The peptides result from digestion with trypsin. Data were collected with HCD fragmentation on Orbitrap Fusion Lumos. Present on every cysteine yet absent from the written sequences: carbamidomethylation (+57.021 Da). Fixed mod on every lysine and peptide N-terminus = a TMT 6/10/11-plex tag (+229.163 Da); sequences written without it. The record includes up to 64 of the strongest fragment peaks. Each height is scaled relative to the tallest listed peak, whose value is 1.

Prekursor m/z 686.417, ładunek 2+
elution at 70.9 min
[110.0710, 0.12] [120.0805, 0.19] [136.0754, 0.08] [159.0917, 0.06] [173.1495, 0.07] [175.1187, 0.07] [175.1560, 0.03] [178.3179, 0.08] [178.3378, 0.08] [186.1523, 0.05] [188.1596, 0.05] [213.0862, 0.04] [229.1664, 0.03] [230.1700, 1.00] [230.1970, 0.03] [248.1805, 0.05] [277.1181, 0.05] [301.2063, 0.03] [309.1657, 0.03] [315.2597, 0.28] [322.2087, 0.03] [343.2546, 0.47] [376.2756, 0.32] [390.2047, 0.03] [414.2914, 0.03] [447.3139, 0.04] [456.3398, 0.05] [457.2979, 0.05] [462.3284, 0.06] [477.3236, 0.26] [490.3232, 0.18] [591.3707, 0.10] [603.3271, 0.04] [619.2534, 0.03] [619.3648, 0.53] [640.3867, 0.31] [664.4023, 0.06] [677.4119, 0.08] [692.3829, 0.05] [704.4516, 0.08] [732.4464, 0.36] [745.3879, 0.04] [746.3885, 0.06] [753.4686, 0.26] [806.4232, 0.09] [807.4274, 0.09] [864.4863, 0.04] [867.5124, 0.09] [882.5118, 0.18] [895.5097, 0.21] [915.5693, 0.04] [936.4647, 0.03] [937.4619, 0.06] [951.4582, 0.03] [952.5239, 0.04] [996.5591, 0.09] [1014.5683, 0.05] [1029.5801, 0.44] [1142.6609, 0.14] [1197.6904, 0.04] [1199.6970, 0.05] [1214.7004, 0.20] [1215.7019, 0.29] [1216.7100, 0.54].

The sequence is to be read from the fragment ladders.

Given a precursor m/z of 686.417 and a charge of 2+, the neutral mass equals 1370.819 Da.

y series, read from the C-terminus, starting from water plus a proton (19.018):
y1 376.2756: +357.2578 = K(+229.16)
y2 477.3236: +101.0480 = T
y3 640.3867: +163.0631 = Y
y4 753.4686: +113.0819 = L/I
y5 882.5118: +129.0432 = E
y6 1029.5801: +147.0683 = F
Last y ion to MH+: 342.25 = L/I with the terminal +229.16

b series, reading in from the N-terminus, initial value a proton (1.007):
b1 343.2546: +342.2473 = L/I with the terminal +229.16
b2 490.3232: +147.0686 = F
b3 619.3648: +129.0416 = E
b4 732.4464: +113.0816 = L/I
b5 895.5097: +163.0633 = Y
b6 996.5591: +101.0494 = T
Delta (MH+ - H2O - last b): 357.26 = K(+229.16)

The matching peptide is LFELYTK; 1370.822 Da is its calculated mass. Telling L from I takes more than these masses.

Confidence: very strong, 99%
Peak identities: F immonium at 120.0805 | Y immonium at 136.0754 | tag ion at 230.1700 | int(FE) at 277.1181 | a1 at 315.2597 | b1 at 343.2546 | y1 at 376.2756 | int(FEL) at 390.2047 | a2 at 462.3284 | y2 at 477.3236 | b2 at 490.3232 | a3 at 591.3707 | b3 at 619.3648 | y3 at 640.3867 | p-H2O 2+ at 677.4119 | a4 at 704.4516 | b4 at 732.4464 | y4 at 753.4686 | a5 at 867.5124 | y5 at 882.5118 | b5 at 895.5097 | b6 at 996.5591 | y6 at 1029.5801